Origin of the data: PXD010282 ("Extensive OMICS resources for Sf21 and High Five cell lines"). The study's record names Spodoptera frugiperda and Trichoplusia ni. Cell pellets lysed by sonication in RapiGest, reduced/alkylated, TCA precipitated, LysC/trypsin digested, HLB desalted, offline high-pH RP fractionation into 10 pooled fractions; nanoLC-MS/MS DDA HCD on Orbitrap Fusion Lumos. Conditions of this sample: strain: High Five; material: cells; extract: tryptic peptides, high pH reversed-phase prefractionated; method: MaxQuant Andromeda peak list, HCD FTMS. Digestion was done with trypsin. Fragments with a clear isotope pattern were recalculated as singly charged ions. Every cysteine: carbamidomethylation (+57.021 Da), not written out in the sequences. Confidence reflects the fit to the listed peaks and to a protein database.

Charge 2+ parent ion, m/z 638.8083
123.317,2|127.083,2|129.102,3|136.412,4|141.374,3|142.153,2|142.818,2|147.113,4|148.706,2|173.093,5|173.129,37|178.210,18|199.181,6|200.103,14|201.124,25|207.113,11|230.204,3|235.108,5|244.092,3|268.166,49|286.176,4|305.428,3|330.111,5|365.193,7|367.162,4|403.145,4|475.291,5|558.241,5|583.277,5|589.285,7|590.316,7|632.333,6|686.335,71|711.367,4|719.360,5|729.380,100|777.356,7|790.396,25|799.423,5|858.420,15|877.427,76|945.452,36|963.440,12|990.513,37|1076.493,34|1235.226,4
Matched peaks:
129.10 → y1-H2O
147.11 → y1
173.13 → a2
201.12 → b2
365.19 → y7++
583.28 → PPSVSD internal
711.37 → y7-H2O
729.38 → y7
858.42 → y8
945.45 → y9
1076.49 → y10
Best candidate: SLMSEPPSVSDK
Reliability: confident, 99%
Monoisotopic mass: 1275.6017 Da
Order not fixed by the main ion series: S1-L2, P6-D11